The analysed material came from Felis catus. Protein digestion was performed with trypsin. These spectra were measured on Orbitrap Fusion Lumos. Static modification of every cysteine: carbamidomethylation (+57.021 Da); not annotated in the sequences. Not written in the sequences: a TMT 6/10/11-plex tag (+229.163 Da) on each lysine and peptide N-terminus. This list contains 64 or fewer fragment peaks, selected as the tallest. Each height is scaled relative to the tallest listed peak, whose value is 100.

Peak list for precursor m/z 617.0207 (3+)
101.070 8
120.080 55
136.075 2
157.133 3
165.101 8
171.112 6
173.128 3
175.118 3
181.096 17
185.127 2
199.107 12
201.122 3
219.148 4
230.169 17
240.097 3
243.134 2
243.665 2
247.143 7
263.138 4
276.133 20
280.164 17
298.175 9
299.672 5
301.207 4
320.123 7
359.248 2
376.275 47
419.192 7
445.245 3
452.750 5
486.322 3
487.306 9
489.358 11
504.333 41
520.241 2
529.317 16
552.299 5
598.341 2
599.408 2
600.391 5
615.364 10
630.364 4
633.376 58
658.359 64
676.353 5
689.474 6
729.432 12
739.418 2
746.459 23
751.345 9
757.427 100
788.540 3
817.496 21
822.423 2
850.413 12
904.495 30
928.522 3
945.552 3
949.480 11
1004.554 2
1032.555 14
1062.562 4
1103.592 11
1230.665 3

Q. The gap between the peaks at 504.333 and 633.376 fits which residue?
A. They sit 129.043 apart, and that matches glutamate (E) (residue mass 129.043).

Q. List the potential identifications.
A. ALDEVFQAIEQK
Chance of being right: 99%

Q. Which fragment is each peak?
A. 376.275 (y1), 504.333 (y2), 633.376 (y3), 746.459 (y4), 817.496 (y5), 945.552 (y6), 301.207 (b1), 529.317 (b3), 658.359 (b4), 757.427 (b5), 904.495 (b6), 1032.555 (b7), 1103.592 (b8), 359.248 (y1-NH3), 486.322 (y2-H2O), 487.306 (y2-NH3), 615.364 (y3-H2O), 729.432 (y4-NH3), 928.522 (y6-NH3), 739.418 (b5-H2O), 630.364 (a4), 1004.554 (a7), 157.133 (internal-AI-CO), 185.127 (internal-AI), 219.148 (internal-VF-CO), 243.134 (internal-IE), 247.143 (internal-VF), 276.133 (internal-FQ), 101.070 (imm. Q), 120.080 (imm. F), 230.169 (cleaved tag)